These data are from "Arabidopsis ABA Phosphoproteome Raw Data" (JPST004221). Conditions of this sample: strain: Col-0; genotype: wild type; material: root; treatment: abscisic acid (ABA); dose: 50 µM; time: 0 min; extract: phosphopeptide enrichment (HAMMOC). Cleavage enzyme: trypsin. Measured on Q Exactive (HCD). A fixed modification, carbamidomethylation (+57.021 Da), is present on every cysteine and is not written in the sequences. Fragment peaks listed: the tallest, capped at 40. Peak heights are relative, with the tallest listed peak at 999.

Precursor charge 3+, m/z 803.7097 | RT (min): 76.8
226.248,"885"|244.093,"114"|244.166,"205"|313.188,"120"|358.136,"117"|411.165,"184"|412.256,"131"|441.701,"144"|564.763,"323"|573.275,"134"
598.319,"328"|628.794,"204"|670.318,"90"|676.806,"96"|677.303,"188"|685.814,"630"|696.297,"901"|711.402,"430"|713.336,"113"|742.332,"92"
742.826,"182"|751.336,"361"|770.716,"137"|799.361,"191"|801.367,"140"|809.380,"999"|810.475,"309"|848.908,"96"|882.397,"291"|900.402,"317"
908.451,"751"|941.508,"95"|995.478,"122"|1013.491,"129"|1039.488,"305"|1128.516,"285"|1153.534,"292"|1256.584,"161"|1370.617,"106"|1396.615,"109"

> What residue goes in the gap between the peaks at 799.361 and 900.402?
The interval measures 101.041 and matches threonine (T), residue mass 101.048.

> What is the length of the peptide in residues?
The peptide is 22 residues long.

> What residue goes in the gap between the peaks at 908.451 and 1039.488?
Measured gap 131.037 versus residue mass 131.040: a match to methionine (M).

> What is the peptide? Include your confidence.
ISHSTGSETLDQNMVLGEVS(+79.97)PK (confident)

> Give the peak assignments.
| m/z | ion |
|---|---|
| 244.093 | internal DQ |
| 244.166 | y2 |
| 313.188 | y3-H3PO4 |
| 358.136 | internal DQN |
| 411.165 | y3 |
| 412.256 | y4-H3PO4 |
| 441.701 | b9-H2O++ |
| 564.763 | b11++ |
| 598.319 | y6-H3PO4 |
| 628.794 | b12++ |
| 670.318 | b7 |
| 676.806 | b13-H2O++ |
| 677.303 | b13-NH3++ |
| 685.814 | b13++ |
| 696.297 | y6 |
| 711.402 | y7-H3PO4 |
| 742.332 | b14-H2O++ |
| 742.826 | b14-NH3++ |
| 751.336 | b14++ |
| 799.361 | b8 |
| 809.380 | y7 |
| 810.475 | y8-H3PO4 |
| 882.397 | b9-H2O |
| 900.402 | b9 |
| 908.451 | y8 |
| 941.508 | y9-H3PO4 |
| 995.478 | b10-H2O |
| 1013.491 | b10 |
| 1039.488 | y9 |
| 1128.516 | b11 |
| 1153.534 | y10 |
| 1256.584 | b12 |
| 1370.617 | b13 |
| 1396.615 | y12 |